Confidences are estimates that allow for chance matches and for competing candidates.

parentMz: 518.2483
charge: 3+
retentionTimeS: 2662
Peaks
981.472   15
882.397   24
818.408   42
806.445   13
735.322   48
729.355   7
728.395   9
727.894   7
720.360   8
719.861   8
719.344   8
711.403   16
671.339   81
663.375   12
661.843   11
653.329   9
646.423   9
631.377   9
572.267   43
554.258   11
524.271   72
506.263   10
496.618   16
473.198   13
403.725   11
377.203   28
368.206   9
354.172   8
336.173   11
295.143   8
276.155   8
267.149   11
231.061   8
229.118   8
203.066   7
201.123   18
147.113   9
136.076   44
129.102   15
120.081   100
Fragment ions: y1 147.113; y2 276.155; y3 377.203; y4 524.271; y5 671.339; y5^2 336.173; y6 818.408; y7 981.472; y10^2 661.843; b2 231.061; b4 473.198; b5 572.267; b7 882.397; y1-H2O 129.102; y4-H2O 506.263; y5-H2O 653.329; b5-H2O 554.258; a2 203.066; internal FF-CO 267.149; internal FF 295.143; immonium F 120.081; immonium Y 136.076
Likeliest peptide: DDNKVYFFFTEK
Probability correct: 99%
Next best: nothing close
Modified residues: none | Matched intensity: 72% | Backbone bonds with an ion: 9 of 11 | Neutral mass: 1551.723 Da

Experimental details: Conditions of this sample: run type: standard. Fragmentation was done with HCD. Origin: chemical peptide synthesis.